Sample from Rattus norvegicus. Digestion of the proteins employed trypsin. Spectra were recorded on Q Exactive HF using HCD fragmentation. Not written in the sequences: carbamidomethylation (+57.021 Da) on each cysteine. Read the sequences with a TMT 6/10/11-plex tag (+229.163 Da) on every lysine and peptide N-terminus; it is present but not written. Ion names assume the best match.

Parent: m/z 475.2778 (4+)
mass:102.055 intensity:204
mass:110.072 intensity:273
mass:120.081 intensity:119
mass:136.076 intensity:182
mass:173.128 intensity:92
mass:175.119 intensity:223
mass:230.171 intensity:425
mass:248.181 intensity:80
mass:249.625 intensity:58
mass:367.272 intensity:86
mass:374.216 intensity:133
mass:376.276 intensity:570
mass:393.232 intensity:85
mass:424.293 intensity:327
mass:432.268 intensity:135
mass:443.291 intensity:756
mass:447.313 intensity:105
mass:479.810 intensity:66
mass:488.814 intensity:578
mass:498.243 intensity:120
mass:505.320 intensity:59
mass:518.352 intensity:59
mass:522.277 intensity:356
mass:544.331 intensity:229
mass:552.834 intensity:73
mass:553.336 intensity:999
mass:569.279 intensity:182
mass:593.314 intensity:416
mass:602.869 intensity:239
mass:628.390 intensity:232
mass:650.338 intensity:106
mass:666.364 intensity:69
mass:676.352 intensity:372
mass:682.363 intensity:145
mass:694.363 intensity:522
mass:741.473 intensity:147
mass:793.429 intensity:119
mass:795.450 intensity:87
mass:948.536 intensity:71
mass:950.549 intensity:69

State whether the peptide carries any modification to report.
No.

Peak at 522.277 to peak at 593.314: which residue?
They sit 71.037 apart, and that matches alanine (A) (residue mass 71.037).

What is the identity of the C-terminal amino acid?
K (lysine).

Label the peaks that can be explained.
[(376.276, "y(1)"), (367.272, "y(2)++"), (424.293, "y(3)++"), (488.814, "y(4)++"), (553.336, "y(5)++"), (602.869, "y(6)++"), (393.232, "b(1)"), (522.277, "b(2)"), (593.314, "b(3)"), (694.363, "b(4)"), (793.429, "b(5)"), (479.810, "y(4)-H2O++"), (544.331, "y(5)-H2O++"), (676.352, "b(4)-H2O"), (666.364, "a(4)"), (102.055, "Imm-E"), (136.076, "Imm-Y"), (230.171, "whole tag")]

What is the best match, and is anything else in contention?
1) YEATVEENKK [confident, 99%]

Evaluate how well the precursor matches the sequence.
Calculated m/z 475.2764 implies an error of +2.9 ppm.

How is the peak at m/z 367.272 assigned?
m/z 367.272 is assigned as y(2)++, that is, the last 2 residues (KK), charge 2+.

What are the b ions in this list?
b1, b2, b3, b4 and b5.